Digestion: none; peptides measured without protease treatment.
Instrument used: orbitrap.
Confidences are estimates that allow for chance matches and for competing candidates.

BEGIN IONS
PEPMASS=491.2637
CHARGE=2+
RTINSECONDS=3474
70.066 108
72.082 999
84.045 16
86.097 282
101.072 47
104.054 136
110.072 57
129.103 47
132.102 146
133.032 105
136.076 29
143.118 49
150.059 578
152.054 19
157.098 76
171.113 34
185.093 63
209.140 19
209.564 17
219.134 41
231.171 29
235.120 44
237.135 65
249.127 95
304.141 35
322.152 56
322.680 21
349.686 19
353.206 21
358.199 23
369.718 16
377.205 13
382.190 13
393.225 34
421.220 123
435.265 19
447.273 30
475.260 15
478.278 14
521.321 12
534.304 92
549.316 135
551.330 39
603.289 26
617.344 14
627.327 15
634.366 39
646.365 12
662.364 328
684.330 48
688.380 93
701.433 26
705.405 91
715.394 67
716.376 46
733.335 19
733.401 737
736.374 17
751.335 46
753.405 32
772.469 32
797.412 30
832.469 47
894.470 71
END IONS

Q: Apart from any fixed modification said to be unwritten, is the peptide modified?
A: None.

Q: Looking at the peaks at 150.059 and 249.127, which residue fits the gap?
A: Observed 99.068, residue mass 99.068, matched to valine (V).

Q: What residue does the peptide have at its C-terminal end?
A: Methionine [M].

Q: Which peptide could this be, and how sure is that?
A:
  SPHVIQAVM (99%)

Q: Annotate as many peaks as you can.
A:
y1 +M	150.059
y2 +V	249.127
b2 +SP	185.093
b3 +H	322.152
b4 +V	421.220
b5 +I	534.304
b6 +Q	662.364
b7 +A	733.401
b8 +V	832.469
b3-H2O	304.141
b6-H2O 2+	322.680
b7-H2O	715.394
b7-NH3	716.376
b7-H2O 2+	358.199
a2	157.098
a4	393.225
a6	634.366
a7	705.405
internal AV-CO	143.118
internal AV	171.113
internal HV-CO	209.140
internal PH	235.120
internal HV	237.135
internal PHVI	447.273
internal HVIQ	478.278
internal PHVIQA	646.365
imm P	70.066
imm V	72.082
imm Q-NH3	84.045
imm L/I	86.097
imm Q	101.072
imm M	104.054
imm H	110.072

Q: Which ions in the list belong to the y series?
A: y1 and y2.

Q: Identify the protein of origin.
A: Splicing factor 3B subunit 1 (SF3B1, O75533), residues 1223 to 1231.

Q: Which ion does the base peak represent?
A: At m/z 72.082: imm V, corresponding to the immonium ion of valine.